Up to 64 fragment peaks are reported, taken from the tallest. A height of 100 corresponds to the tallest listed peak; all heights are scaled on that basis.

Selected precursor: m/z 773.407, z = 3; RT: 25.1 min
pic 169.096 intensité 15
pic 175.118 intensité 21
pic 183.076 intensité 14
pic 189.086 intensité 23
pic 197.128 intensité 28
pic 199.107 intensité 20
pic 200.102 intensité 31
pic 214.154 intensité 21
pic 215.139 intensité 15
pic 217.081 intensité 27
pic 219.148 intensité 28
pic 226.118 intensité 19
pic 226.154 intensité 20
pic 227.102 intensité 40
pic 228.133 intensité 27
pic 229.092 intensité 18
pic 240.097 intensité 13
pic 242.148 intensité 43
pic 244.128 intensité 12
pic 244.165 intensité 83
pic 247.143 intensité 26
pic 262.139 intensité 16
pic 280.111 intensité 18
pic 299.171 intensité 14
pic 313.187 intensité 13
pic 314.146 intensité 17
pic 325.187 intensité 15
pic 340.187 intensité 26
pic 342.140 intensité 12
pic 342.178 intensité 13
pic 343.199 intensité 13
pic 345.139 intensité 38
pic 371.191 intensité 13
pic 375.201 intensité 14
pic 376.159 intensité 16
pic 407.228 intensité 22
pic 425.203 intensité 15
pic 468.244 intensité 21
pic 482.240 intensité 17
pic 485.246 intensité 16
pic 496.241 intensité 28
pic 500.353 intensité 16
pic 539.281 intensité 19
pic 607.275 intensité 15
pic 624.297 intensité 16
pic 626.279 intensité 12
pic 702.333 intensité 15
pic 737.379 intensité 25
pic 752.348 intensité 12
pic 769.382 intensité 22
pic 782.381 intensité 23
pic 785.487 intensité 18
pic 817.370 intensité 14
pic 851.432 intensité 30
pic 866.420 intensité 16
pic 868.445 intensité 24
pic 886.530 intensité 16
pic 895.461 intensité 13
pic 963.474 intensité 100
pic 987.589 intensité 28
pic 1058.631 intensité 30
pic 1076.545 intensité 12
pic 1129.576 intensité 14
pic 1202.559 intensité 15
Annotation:
- 262.139: y2+ +DK
- 425.203: y3+ +Y
- 496.241: y4+ +A
- 624.297: y5+ +Q
- 737.379: y6+ +L
- 866.420: y7+ +E
- 963.474: y8+ +P
- 482.240: y8++
- 1076.545: y9+ +L
- 200.102: b2+ +AQ
- 314.146: b3+ +N
- 769.382: b8+
- 868.445: b9+ +V
- 244.128: y2-H2O+
- 607.275: y5-NH3+
- 183.076: b2-NH3+
- 752.348: b8-NH3+
- 851.432: b9-NH3+
- 242.148: internal-ALG
- 299.171: internal-NAL
- 313.187: internal-LQA
- 340.187: internal-LPE
- 371.191: internal-ELQ
- 375.201: internal-FVQ
- 468.244: internal-QLPE
- 539.281: internal-PELQA
Proposed peptide: AQNALGDVVFVQLPELQAYDK [firm, 99%]
Modifications: none
Calculated mass: 2317.1954 Da
Explained intensity: 42%
Bonds covered: 12 of 20
Residues whose order the peaks leave open: A1-Q2, A4-V8, F10-Q12, D20-K21

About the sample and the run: Protease used: trypsin. Instrument used: Q Exactive. Fragmentation used: HCD.